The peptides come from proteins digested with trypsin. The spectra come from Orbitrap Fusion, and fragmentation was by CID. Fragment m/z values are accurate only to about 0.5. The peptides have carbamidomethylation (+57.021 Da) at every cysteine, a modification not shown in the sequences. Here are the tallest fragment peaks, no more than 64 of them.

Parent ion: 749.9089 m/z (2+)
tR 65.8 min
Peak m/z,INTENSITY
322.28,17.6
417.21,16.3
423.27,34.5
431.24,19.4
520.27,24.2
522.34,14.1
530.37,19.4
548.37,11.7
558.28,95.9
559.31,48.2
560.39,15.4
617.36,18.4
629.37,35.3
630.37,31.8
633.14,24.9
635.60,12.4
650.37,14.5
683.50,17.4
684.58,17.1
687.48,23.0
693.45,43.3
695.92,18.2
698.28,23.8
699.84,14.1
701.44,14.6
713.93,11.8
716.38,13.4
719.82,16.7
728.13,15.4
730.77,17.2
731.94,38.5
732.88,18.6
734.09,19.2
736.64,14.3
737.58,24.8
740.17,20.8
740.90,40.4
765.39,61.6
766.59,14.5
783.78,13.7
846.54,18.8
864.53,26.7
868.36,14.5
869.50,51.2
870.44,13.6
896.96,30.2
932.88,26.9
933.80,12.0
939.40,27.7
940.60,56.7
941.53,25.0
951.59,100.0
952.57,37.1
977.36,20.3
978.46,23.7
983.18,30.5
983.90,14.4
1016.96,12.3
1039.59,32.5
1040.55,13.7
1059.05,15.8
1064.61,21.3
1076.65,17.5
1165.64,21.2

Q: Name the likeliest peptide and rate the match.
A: YAVTLSVDQVTFR
Est. probability: 99%
Other candidates: nothing close

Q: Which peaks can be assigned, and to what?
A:
- 322.28: y2
- 417.21: b4-H2O
- 423.27: y3
- 520.27: a5
- 522.34: y4
- 530.37: b5-H2O
- 548.37: b5
- 617.36: b6-H2O
- 633.14: y11 2+
- 650.37: y5
- 716.38: b7-H2O
- 740.90: parent-H2O 2+
- 765.39: y6
- 846.54: y7-H2O
- 864.53: y7
- 951.59: y8
- 952.57: y8 iso1
- 977.36: b9
- 1064.61: y9
- 1076.65: b10
- 1165.64: y10

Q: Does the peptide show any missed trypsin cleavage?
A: No missed sites.

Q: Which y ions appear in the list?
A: y2, y3, y4, y5, y6, y7, y8, y9, y10 and y11.

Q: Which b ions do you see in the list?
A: b5, b9 and b10.

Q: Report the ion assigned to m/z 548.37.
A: m/z 548.37: b5, the first 5 residues (YAVTL), charge 1+.